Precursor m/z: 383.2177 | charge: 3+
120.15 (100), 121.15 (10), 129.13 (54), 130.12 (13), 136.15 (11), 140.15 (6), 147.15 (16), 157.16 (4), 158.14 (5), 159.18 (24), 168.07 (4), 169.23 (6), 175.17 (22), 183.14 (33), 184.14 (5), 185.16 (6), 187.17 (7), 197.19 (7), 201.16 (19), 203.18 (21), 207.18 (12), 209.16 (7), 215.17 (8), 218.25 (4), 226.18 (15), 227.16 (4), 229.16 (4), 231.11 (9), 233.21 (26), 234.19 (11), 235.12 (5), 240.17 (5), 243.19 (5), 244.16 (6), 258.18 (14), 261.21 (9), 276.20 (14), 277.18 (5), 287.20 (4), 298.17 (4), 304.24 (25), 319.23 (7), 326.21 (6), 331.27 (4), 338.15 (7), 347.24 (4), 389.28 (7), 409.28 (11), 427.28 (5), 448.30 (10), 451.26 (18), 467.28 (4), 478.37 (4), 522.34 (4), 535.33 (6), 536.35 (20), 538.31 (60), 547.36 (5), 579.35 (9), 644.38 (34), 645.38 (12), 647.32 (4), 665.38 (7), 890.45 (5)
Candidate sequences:
- FLDKPVETAK	almost certain
Modified residues: none; Elemental formula: C53H86N12O16; Monoisotopic mass: 1146.6285 Da; Precursor error: +2.4 ppm; Cleavages seen: 7 of 9; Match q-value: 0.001; From protein: Nitroreductase (Nmar_0709, A9A4B6); Residues: 62-71
Fragment matches:
y1: 147.15
y2: 218.25
y3: 319.23
y4: 448.30
y5: 547.36
y6: 644.38
b2: 261.21
y1-H2O: 129.13
y2-NH3: 201.16
b2-H2O: 243.19
a2: 233.21
imm F: 120.15
y6 iso1: 645.38

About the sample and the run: Species: Nitrosopumilus maritimus SCM1. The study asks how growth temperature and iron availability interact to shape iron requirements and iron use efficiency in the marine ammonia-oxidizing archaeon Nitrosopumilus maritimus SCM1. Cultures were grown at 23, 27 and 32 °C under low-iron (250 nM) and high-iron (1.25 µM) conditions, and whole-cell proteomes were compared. Experimental condition: strain: SCM1; material: whole cells; medium: trace metal clean medium with 1 mM ammonia. Digested with trypsin. The peptides were measured on Orbitrap Fusion. Expect fragment mass errors of up to 0.5 m/z.